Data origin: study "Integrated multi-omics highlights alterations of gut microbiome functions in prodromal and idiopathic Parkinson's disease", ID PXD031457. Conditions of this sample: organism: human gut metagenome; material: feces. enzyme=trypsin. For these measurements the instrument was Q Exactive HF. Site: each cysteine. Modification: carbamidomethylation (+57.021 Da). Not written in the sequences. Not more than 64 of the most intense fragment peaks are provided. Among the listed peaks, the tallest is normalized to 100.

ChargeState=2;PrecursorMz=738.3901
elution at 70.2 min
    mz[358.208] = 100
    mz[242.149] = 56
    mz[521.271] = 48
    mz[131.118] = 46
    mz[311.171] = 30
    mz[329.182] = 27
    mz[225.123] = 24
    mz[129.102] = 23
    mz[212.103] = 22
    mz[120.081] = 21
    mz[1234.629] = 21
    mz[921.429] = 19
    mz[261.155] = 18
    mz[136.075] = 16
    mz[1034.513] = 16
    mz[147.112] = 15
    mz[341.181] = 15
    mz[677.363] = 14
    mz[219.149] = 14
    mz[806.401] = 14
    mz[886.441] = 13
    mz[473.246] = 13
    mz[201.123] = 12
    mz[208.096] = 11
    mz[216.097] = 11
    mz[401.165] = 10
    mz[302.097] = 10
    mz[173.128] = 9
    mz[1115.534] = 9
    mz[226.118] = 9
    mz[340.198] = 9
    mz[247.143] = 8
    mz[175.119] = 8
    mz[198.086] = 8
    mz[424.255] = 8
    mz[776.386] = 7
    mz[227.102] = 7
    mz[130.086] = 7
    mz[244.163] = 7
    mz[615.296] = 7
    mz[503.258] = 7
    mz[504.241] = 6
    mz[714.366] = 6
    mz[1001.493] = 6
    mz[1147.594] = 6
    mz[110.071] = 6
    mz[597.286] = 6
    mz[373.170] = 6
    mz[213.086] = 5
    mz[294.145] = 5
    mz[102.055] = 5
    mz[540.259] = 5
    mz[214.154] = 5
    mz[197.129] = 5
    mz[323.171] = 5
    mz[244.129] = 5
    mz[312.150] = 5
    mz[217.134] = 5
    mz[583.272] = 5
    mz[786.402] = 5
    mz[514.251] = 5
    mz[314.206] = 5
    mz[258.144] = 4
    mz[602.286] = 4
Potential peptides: {"IQSLIDEGVYPNK": "99%"}
Modified residues: none | Monoisotopic mass: 1474.7668 Da | Mass error: -0.8 ppm | Share of listed intensity explained: 69% | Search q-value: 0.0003 | Measured neutral mass: 1474.766 Da | Residues whose order the peaks leave open: I1-Q2, G8-V9
Peak assignments: 147.112 is y1; 261.155 is y2; 358.208 is y3; 521.271 is y4; 677.363 is y6; 806.401 is y7; 921.429 is y8; 1034.513 is y9; 1147.594 is y10; 1234.629 is y11; 242.149 is b2; 329.182 is b3; 129.102 is y1-H2O; 130.086 is y1-NH3; 244.129 is y2-NH3; 340.198 is y3-H2O; 341.181 is y3-NH3; 503.258 is y4-H2O; 504.241 is y4-NH3; 225.123 is b2-NH3; 311.171 is b3-H2O; 424.255 is b4-H2O; 214.154 is a2; 173.128 is SL-CO internal; 198.086 is QS-H2O internal; 201.123 is SL internal; 212.103 is PN internal; 216.097 is QS internal; 302.097 is DEG internal; 314.206 is SLI internal; 401.165 is DEGV internal; 102.055 is Imm-E; 136.075 is Imm-Y